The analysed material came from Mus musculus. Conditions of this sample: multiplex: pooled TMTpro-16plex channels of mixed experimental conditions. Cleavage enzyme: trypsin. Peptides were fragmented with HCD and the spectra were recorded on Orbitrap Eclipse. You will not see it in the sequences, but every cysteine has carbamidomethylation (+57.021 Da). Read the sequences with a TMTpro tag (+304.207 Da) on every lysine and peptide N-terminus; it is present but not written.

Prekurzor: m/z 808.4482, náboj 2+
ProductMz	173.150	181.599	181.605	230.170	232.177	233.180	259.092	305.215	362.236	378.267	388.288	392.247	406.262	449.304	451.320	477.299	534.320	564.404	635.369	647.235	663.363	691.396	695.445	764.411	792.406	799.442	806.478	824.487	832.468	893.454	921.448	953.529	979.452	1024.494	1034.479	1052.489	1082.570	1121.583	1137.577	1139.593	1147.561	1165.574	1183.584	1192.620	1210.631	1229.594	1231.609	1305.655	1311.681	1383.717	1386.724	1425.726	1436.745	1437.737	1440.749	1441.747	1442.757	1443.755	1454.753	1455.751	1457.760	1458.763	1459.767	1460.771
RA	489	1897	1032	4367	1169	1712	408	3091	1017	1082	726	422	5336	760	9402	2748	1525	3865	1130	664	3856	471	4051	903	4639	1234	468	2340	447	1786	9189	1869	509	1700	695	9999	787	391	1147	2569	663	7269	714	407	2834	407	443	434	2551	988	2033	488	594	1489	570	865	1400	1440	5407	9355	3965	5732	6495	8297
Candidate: TAGEEEMIK
ID confidence: secure, 99%
Mods: only the fixed ones
Elemental formula: C57[13C]14H120N12[15N]4O23S
Share of listed intensity explained: 56%
Bond coverage: 8 of 8
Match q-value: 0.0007
Protein match: Protein FRG1 (Frg1, P97376)
Taxon: Mus musculus
Precursor neutral mass: 1614.882 Da
Ion assignments:
| m/z | ion |
|---|---|
| 259.092 | internal EE |
| 305.215 | intact tag |
| 378.267 | a1 |
| 406.262 | b1 |
| 449.304 | a2 |
| 451.320 | y1 |
| 477.299 | b2 |
| 534.320 | b3 |
| 564.404 | y2 |
| 635.369 | a4 |
| 663.363 | b4 |
| 695.445 | y3 |
| 764.411 | a5 |
| 792.406 | b5 |
| 799.442 | precursor-H2O++ |
| 806.478 | y4-H2O |
| 824.487 | y4 |
| 893.454 | a6 |
| 921.448 | b6 |
| 953.529 | y5 |
| 1024.494 | a7 |
| 1034.479 | b7-H2O |
| 1052.489 | b7 |
| 1082.570 | y6 |
| 1121.583 | y7-H2O |
| 1137.577 | a8 |
| 1139.593 | y7 |
| 1147.561 | b8-H2O |
| 1165.574 | b8 |
| 1192.620 | y8-H2O |
| 1210.631 | y8 |